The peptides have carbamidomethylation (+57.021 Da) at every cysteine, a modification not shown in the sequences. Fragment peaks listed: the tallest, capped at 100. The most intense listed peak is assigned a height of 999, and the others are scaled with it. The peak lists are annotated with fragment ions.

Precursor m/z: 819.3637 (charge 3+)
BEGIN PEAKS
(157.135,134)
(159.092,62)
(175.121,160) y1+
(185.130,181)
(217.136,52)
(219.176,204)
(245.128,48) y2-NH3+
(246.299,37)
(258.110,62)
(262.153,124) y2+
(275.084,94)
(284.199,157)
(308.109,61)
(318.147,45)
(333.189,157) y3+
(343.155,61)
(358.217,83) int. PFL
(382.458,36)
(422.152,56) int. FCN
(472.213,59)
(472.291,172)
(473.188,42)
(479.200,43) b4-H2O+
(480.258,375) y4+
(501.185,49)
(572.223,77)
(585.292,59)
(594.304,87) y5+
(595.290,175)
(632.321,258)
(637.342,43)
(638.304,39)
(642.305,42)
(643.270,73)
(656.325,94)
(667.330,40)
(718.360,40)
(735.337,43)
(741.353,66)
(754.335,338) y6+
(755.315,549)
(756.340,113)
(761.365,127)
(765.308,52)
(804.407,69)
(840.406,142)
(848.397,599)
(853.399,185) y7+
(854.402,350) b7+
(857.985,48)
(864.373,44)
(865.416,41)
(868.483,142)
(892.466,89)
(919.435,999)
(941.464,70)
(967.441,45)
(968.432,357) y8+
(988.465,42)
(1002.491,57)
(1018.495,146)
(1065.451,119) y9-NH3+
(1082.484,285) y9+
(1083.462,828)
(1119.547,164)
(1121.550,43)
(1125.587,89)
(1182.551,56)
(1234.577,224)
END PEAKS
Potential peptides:
- FTTM(+15.99)PFLFCNVNDVCNFASR | 70%
Precursor neutral mass: 2455.069 Da

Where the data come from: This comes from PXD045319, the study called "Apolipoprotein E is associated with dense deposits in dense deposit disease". Sampled organism(s): Homo sapiens. Enzyme used for proteolysis: trypsin.